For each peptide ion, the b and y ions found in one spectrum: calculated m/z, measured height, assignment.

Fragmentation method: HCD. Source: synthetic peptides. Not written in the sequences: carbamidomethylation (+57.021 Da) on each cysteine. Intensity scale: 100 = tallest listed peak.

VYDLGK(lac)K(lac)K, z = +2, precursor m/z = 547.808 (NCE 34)
(147.113, 14)[y1] (263.139, 15)[b2]
(347.229, 37)[y2] (359.229, 2)[y5(2+)]
(378.166, 25)[b3] (416.742, 1)[y6(2+)]
(498.274, 1)[y7(2+)] (547.345, 13)[y3]
(604.366, 52)[y4] (717.451, 43)[y5]
(832.477, 100)[y6] (995.541, 35)[y7]

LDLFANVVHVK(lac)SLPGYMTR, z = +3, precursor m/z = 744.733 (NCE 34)
(175.119, 46)[y1] (229.118, 86)[b2]
(342.202, 30)[b3] (362.676, 11)[y6(2+)]
(407.207, 6)[y3] (489.271, 6)[b4]
(627.292, 10)[y5] (680.856, 52)[y11(2+)]
(724.345, 100)[y6] (730.390, 14)[y12(2+)]
(779.924, 6)[y13(2+)] (836.946, 17)[y14(2+)]
(837.429, 30)[y7] (872.464, 55)[y15(2+)]
(924.461, 60)[y8] (945.998, 41)[y16(2+)]
(1002.540, 19)[y17(2+)] (1009.547, 4)[b9]
(1060.054, 12)[y18(2+)] (1124.577, 97)[y9]
(1223.645, 73)[y10] (1360.704, 81)[y11]
(1459.773, 27)[y12]

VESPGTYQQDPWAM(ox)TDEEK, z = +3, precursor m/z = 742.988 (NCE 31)
(147.113, 43)[y1] (203.103, 22)[y3(2+)]
(229.118, 100)[b2] (276.155, 19)[y2]
(316.150, 53)[b3] (384.658, 14)[y6(2+)]
(405.198, 20)[y3] (470.225, 36)[b5]
(561.742, 94)[y9(2+)] (571.272, 45)[b6]
(621.273, 38)[y5] (747.314, 2)[y12(2+)]
(768.308, 41)[y6] (839.345, 60)[y7]
(862.394, 11)[b8] (956.407, 24)[y16(2+)]
(990.453, 1)[b9] (1025.424, 27)[y8]
(1105.480, 4)[b10] (1122.477, 100)[y9]
(1237.504, 19)[y10] (1365.563, 1)[y11]
(1814.754, 2)[y15]

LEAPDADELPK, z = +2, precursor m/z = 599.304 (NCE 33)
(147.113, 4)[y1] (243.134, 100)[b2]
(244.166, 33)[y2] (314.171, 12)[b3]
(357.250, 9)[y3] (442.722, 69)[y8(2+)]
(478.240, 10)[y9(2+)] (486.292, 7)[y4]
(601.319, 5)[y5] (672.356, 18)[y6]
(712.315, 11)[b7] (787.383, 26)[y7]
(841.357, 2)[b8] (884.436, 66)[y8]
(954.441, 3)[b9] (955.473, 40)[y9]
(1084.516, 6)[y10]

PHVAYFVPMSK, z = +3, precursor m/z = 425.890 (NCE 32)
(147.113, 9)[y1] (183.096, 1)[y3(2+)]
(231.623, 27)[y4(2+)] (234.145, 48)[y2]
(235.119, 27)[b2] (281.157, 2)[y5(2+)]
(284.648, 1)[b5(2+)] (334.187, 16)[b3]
(365.185, 15)[y3] (405.224, 20)[b4]
(456.242, 1)[b8(2+)] (462.238, 100)[y4]
(521.276, 1)[y9(2+)] (561.307, 11)[y5]
(568.288, 36)[b5] (708.375, 3)[y6]
(715.356, 59)[b6] (814.425, 8)[b7]
(871.438, 1)[y7]

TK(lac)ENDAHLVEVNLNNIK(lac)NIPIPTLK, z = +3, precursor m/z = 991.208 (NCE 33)
(147.113, 7)[y1] (260.197, 11)[y2]
(302.171, 16)[b2] (361.245, 5)[y3]
(431.214, 5)[b3] (434.693, 5)[b7(2+)]
(458.297, 100)[y4] (491.235, 6)[b8(2+)]
(540.770, 6)[b9(2+)] (545.257, 1)[b4]
(548.342, 1)[y9(2+)] (571.381, 3)[y5]
(605.291, 17)[b10(2+)] (654.825, 5)[b11(2+)]
(660.284, 3)[b5] (668.434, 63)[y6]
(711.847, 9)[b12(2+)] (731.321, 3)[b6]
(768.389, 5)[b13(2+)] (781.518, 11)[y7]
(825.410, 3)[b14(2+)] (868.380, 12)[b7]
(882.432, 5)[b15(2+)] (895.561, 17)[y8]
(938.974, 4)[b16(2+)] (981.464, 19)[b8]
(1080.532, 24)[b9] (1095.677, 33)[y9]
(1152.595, 1)[b19(2+)] (1208.761, 8)[y10]
(1209.575, 20)[b10] (1308.643, 18)[b11]
(1322.804, 6)[y11] (1422.686, 13)[b12]
(1436.847, 6)[y12] (1535.770, 7)[b13]
(1649.813, 3)[b14] (1663.974, 1)[y14]
(1763.856, 3)[b15] (1876.940, 3)[b16]

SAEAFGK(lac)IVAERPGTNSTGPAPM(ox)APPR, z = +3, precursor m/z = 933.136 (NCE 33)
(159.076, 39)[b2] (175.119, 7)[y1]
(288.119, 46)[b3] (294.152, 12)[y5(2+)]
(342.679, 6)[y6(2+)] (359.156, 30)[b4]
(369.224, 13)[y3] (426.723, 2)[y8(2+)]
(440.262, 5)[y4] (455.234, 2)[y9(2+)]
(506.225, 9)[b5] (563.246, 4)[b6]
(684.350, 10)[y6] (733.856, 7)[y15(2+)]
(763.362, 9)[b7] (811.907, 22)[y16(2+)]
(852.440, 10)[y8] (876.428, 27)[y17(2+)]
(876.446, 27)[b8] (909.461, 12)[y9]
(911.947, 66)[y18(2+)] (961.481, 95)[y19(2+)]
(975.515, 2)[b9] (1010.509, 5)[y10]
(1018.023, 93)[y20(2+)] (1097.541, 4)[y11]
(1118.081, 25)[y21(2+)] (1146.592, 100)[y22(2+)]
(1211.584, 4)[y12] (1220.126, 51)[y23(2+)]
(1255.645, 19)[y24(2+)] (1263.618, 6)[b25(2+)]
(1320.166, 4)[y25(2+)] (1331.695, 7)[b12]
(1466.706, 13)[y15]

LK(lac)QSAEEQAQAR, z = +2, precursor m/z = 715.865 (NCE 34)
(175.119, 8)[y1] (246.156, 6)[y2]
(314.207, 44)[b2] (374.215, 6)[y3]
(442.266, 8)[b3] (445.252, 11)[y4]
(529.298, 1)[b4] (559.265, 1)[y10(2+)]
(573.310, 14)[y5] (600.335, 1)[b5]
(659.323, 2)[y11(2+)] (702.353, 21)[y6]
(729.378, 1)[b6] (831.396, 27)[y7]
(858.420, 1)[b7] (902.433, 27)[y8]
(986.479, 1)[b8] (989.465, 83)[y9]
(1057.516, 1)[b9] (1117.523, 100)[y10]
(1317.639, 2)[y11]

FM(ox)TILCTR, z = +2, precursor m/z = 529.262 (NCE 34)
(175.119, 100)[y1] (276.167, 15)[y2]
(295.111, 72)[b2] (396.159, 18)[b3]